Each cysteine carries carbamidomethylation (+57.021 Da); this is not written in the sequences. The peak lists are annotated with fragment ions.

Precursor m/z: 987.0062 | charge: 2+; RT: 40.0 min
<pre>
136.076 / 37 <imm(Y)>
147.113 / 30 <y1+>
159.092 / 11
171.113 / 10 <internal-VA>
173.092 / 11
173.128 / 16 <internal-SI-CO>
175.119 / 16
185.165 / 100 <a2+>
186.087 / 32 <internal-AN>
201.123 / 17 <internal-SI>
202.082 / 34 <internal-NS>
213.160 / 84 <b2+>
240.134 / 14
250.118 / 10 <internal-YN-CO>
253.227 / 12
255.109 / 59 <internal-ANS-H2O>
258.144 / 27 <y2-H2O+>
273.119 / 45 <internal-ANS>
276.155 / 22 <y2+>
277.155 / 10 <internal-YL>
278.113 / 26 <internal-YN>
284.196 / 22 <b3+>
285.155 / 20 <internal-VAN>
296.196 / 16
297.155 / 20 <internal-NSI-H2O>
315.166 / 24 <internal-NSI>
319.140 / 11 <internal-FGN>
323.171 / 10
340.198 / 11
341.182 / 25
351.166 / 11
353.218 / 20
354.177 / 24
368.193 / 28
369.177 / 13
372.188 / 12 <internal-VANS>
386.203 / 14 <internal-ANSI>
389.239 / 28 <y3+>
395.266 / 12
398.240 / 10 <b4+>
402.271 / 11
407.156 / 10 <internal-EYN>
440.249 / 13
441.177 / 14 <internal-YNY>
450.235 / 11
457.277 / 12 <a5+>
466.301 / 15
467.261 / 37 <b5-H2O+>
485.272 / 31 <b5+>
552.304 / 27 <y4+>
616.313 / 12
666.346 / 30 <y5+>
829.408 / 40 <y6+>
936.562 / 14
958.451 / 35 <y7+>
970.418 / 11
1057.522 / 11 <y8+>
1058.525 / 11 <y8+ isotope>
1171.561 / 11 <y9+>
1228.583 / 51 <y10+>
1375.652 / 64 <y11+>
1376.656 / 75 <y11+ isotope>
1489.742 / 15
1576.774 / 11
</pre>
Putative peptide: IVANSIFGNVEYNYLEK
Est. probability: 99%
Monoisotopic mass: 1971.9942 Da; Intensity explained: 77%; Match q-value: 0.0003; Observed mass: 1971.998 Da; Order taken from the database: I1-V2

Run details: Protease for the digest: trypsin. Acquired on Q Exactive with HCD.